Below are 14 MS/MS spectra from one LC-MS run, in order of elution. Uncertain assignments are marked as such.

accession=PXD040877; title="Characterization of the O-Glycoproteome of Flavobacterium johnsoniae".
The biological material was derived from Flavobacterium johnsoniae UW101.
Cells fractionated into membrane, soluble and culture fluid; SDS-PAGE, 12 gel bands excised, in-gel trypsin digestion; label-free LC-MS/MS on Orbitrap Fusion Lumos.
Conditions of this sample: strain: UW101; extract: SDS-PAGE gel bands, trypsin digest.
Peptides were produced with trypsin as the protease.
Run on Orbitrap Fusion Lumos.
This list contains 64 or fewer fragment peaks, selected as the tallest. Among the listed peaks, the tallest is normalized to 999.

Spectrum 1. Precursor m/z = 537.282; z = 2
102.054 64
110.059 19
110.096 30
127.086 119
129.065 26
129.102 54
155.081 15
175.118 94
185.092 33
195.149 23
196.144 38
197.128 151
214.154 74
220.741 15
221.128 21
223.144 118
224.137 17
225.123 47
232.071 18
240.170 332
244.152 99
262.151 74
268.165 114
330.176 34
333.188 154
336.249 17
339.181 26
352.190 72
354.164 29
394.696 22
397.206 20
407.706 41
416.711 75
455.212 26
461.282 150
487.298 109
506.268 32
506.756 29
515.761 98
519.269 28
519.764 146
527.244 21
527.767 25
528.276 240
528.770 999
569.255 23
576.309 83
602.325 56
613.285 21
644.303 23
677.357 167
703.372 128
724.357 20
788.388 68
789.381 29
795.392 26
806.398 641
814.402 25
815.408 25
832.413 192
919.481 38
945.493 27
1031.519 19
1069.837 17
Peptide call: (+26)-QIETDKASR (40%); something unlisted (60%)
Assigned peaks:
mz,ion
102.054,immonium E
127.086,a1
155.081,b1
175.118,y1
240.170,a2
262.151,y2
268.165,b2
330.176,y6-H2O^2
333.188,y3
339.181,y6^2
394.696,y7-H2O^2
397.206,b3
461.282,y4
528.276,p-H2O^2
528.770,p-NH3^2
576.309,y5
613.285,b5
677.357,y6
724.357,b6-NH3
788.388,y7-H2O
795.392,b7-NH3
806.398,y7
919.481,y8

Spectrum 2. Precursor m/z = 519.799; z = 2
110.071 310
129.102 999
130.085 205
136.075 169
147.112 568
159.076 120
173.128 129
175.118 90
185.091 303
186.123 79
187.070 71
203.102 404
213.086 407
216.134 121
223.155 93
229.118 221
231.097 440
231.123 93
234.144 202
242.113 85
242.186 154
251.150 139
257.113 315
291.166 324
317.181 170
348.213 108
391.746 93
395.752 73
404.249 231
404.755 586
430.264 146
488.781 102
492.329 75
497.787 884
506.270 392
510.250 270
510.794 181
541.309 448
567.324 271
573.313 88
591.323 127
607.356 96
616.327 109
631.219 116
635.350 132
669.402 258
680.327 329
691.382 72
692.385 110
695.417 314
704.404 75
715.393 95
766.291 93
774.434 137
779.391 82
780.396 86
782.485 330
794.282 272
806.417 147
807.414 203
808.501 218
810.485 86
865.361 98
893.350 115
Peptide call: no confident match

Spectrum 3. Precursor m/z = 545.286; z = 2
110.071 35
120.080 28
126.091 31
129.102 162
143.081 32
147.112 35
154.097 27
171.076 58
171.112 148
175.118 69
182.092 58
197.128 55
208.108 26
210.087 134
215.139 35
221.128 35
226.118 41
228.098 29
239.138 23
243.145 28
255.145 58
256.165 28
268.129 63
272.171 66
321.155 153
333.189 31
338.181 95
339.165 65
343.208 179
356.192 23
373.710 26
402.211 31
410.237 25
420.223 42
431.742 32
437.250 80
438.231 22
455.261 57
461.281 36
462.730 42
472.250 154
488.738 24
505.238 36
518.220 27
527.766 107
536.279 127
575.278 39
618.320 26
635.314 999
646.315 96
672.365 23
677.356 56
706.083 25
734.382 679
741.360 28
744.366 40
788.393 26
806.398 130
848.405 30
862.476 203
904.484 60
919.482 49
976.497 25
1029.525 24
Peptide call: (ac)-ANKVYEAPR (85%); something unlisted (15%)
Assigned peaks:
mz,ion
175.118,y1
210.087,b2-H2O
228.098,b2
243.145,internal NK
255.145,y2-NH3
272.171,y2
338.181,b3-H2O
339.165,b3-NH3
343.208,y3
356.192,b3
431.742,y7^2
437.250,b4-H2O
438.231,b4-NH3
455.261,b4
472.250,y4
536.279,p-H2O^2
618.320,b5
635.314,y5
734.382,y6
862.476,y7

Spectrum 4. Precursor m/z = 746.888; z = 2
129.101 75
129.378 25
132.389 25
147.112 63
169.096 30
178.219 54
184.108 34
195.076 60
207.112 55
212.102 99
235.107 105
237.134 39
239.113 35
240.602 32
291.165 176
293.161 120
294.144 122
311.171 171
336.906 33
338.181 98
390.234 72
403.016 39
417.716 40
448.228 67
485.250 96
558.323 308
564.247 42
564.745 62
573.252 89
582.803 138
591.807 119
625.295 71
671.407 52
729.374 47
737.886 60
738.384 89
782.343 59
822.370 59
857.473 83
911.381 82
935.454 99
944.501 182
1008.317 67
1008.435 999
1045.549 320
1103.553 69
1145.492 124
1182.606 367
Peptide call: NPVHTSGELPAVGSK (99%)
Assigned peaks:
mz,ion
129.101,y1-H2O
147.112,y1
169.096,internal PA
184.108,a2
195.076,b2-NH3
212.102,b2
237.134,internal VH
239.113,internal HT
291.165,y3
293.161,b3-H2O
294.144,b3-NH3
311.171,b3
338.181,internal VHT
390.234,y4
448.228,b4
558.323,y6
582.803,y12-H2O^2
591.807,y12^2
671.407,y7
737.886,p-H2O^2
738.384,p-H2O^2 13C
822.370,b8
857.473,y9
935.454,b9
944.501,y10
1045.549,y11
1103.553,b11
1182.606,y12

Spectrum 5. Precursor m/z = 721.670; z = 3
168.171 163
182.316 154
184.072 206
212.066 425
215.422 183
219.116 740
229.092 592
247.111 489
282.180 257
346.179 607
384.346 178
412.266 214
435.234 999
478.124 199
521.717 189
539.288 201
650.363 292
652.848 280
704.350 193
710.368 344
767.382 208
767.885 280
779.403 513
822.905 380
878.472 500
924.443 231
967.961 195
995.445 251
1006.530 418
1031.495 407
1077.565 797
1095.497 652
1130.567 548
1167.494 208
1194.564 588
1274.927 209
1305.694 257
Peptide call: NNSGEQNN(deam)NIAQVESKPYR (75%); NNSGEQNNN(deam)IAQVESKPYR (15%); NNSGEQN(deam)NNIAQVESKPYR (5%)
Assigned peaks (best match):
mz,ion
212.066,b2-NH3
229.092,b2
435.234,y3
539.288,y9^2
650.363,y5
652.848,y11^2
710.368,y12^2
767.382,y13^2
767.885,y13^2 13C
779.403,y6
822.905,y14-NH3^2
878.472,y7
924.443,y16^2
967.961,y17^2
1006.530,y8
1077.565,y9

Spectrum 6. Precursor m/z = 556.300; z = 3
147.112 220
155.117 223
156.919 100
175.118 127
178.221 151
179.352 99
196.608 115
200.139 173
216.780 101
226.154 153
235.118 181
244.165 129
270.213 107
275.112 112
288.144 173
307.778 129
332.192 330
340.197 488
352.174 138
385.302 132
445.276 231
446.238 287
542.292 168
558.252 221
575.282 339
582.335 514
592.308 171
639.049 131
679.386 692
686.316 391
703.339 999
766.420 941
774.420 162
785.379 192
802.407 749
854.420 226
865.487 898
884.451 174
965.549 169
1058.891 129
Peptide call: (+26)-KAGYEQVVSPHIGQK (90%)
Assigned peaks:
mz,ion
147.112,y1
155.117,b1
226.154,b2
235.118,internal PH
288.144,b5^2
332.192,y3
340.197,y6^2
352.174,b6^2
445.276,y4
446.238,b4
558.252,b5-NH3
575.282,b5
582.335,y5
679.386,y6
686.316,b6-NH3
703.339,b6
766.420,y7
785.379,b7-NH3
802.407,b7
865.487,y8
884.451,b8-NH3

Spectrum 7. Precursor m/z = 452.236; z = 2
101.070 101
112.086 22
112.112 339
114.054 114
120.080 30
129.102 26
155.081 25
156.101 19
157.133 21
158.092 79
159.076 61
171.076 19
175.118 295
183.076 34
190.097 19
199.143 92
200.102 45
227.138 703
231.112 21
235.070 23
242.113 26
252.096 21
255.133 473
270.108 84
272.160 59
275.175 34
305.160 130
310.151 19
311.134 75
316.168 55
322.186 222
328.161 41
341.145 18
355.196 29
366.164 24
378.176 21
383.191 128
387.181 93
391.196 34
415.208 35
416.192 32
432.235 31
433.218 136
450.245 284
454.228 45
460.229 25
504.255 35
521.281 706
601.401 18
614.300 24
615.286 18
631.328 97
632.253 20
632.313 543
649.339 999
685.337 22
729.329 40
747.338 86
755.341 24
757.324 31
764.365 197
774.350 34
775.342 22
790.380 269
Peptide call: (+26)-LDQAQFR (90%)
Assigned peaks:
mz,ion
101.070,immonium Q
112.086,immonium R-NH3
112.112,a1
120.080,immonium F
158.092,y1-NH3
175.118,y1
200.102,internal QA
227.138,a2
255.133,b2
305.160,y2-NH3
322.186,y2
328.161,internal QAQ
355.196,a3
366.164,b3-NH3
383.191,b3
432.235,y3-H2O
433.218,y3-NH3
450.245,y3
454.228,b4
504.255,y4-NH3
521.281,y4
632.313,y5-NH3
649.339,y5
747.338,y6-NH3
764.365,y6

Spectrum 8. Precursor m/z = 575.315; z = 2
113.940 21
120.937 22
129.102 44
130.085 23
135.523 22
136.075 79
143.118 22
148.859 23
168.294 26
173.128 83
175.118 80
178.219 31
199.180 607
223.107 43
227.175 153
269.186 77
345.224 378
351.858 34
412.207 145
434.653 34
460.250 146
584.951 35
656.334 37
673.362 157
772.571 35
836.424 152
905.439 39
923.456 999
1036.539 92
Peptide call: IISYNVN(deam)GIR (99%)
Assigned peaks:
mz,ion
136.075,immonium Y
175.118,y1
199.180,a2
227.175,b2
345.224,y3
460.250,y4
656.334,y6-NH3
673.362,y6
836.424,y7
905.439,y8-H2O
923.456,y8
1036.539,y9

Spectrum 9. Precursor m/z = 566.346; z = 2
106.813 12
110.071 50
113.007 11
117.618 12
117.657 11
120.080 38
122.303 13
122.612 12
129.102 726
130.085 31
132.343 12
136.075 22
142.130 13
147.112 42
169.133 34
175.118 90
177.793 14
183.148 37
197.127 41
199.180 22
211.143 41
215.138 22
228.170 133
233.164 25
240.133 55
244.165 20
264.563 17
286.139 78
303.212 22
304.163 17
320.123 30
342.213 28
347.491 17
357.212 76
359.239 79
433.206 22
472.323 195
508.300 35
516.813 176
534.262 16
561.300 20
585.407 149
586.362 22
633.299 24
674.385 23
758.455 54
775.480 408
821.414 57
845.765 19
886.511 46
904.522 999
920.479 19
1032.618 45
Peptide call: VKEW(kyn)IIAIR (90%)
Assigned peaks:
mz,ion
175.118,y1
211.143,b2-NH3
228.170,b2
304.163,internal W(kyn)I
320.123,internal EW(kyn)
342.213,y3-NH3
357.212,b3
359.239,y3
433.206,internal EW(kyn)I
472.323,y4
508.300,y8-NH3^2
516.813,y8^2
561.300,internal KEW(kyn)I
585.407,y5
758.455,y6-NH3
775.480,y6
886.511,y7-H2O
904.522,y7
1032.618,y8

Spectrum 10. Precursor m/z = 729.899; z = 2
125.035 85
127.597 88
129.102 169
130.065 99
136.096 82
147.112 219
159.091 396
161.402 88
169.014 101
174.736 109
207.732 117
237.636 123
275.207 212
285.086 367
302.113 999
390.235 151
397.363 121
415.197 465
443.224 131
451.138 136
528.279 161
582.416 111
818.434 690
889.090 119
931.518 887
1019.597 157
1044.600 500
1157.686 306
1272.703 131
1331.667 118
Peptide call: WDILLSNQVDKK (99%)
Assigned peaks:
mz,ion
129.102,y1-H2O
147.112,y1
159.091,immonium W
275.207,y2
302.113,b2
390.235,y3
415.197,b3
443.224,internal LSNQ
528.279,b4
818.434,y7
931.518,y8
1044.600,y9
1157.686,y10
1272.703,y11

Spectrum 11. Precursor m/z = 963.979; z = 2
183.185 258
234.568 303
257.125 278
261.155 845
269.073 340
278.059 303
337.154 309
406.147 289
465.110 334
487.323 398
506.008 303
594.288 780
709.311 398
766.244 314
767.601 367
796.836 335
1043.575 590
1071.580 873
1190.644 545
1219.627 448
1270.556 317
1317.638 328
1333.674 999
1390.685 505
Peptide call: RGELTNTSVIFN(deam)GFENK (90%)
Assigned peaks:
mz,ion
261.155,y2
594.288,y5
709.311,y6
1071.580,b10
1333.674,b12
1390.685,b13

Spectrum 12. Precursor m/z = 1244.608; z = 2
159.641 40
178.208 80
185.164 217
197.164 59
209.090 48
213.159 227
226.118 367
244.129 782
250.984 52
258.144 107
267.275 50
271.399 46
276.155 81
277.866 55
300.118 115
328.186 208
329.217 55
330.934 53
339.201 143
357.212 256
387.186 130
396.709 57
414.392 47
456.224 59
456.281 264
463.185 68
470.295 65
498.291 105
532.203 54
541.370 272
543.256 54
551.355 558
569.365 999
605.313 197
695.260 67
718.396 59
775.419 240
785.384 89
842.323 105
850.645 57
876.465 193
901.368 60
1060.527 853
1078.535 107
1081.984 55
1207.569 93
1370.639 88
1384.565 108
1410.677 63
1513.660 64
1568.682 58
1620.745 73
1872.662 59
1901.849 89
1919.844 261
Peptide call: VLDKLPSDYSYEW(ox)TGLSLEEK (90%)
Assigned peaks:
mz,ion
185.164,a2
213.159,b2
244.129,internal DK
258.144,y2-H2O
276.155,y2
300.118,internal PSD
328.186,b3
357.212,internal LDK
387.186,y3-H2O
456.281,b4
463.185,internal PSDY
470.295,internal LDKL
541.370,a5
551.355,b5-H2O
569.365,b5
605.313,y5
718.396,y6
775.419,y7
876.465,y8
1060.527,y9-H2O
1078.535,y9
1370.639,y11
1410.677,b12
1620.745,y13
1901.849,y16-H2O
1919.844,y16

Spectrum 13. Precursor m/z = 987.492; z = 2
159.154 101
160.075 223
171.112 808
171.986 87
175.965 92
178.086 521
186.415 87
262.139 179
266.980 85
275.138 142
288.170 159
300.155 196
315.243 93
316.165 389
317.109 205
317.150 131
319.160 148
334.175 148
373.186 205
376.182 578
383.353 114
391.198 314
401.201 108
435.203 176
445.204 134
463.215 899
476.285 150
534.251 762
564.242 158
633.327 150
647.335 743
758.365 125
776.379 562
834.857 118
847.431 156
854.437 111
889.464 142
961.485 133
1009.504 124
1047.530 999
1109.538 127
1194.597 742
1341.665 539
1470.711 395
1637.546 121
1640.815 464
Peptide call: YK(ac)GLEFFGTIELASGGDK (55%); (ac)-YKGLEFFGTIELASGGDK (30%)
Assigned peaks (best match):
mz,ion
171.112,internal GL
262.139,y2
300.155,internal GLE
316.165,b2-H2O
317.109,internal SGGD
317.150,b2-NH3
319.160,y3
334.175,b2
373.186,b3-H2O
376.182,y4
391.198,b3
401.201,internal GTIE
445.204,y5-H2O
463.215,y5
534.251,y6
633.327,b5
647.335,y7
758.365,y8-H2O
776.379,y8
889.464,y9
1047.530,y11
1194.597,y12
1341.665,y13
1470.711,y14
1640.815,y16

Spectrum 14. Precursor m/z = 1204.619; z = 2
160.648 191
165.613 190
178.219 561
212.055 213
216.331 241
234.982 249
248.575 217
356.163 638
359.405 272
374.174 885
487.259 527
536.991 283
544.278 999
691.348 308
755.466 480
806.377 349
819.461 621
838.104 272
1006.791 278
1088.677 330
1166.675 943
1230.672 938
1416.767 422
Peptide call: (ac)-ISMLGFDSVSVPATAAPM(ox)TITLK (35%); something unlisted (65%)
Assigned peaks:
mz,ion
356.163,b3-H2O
374.174,b3
487.259,b4
544.278,b5
691.348,b6
755.466,y7-CH4SO
806.377,b7
819.461,y7
1166.675,y12-CH4SO
1230.672,y12
1416.767,y14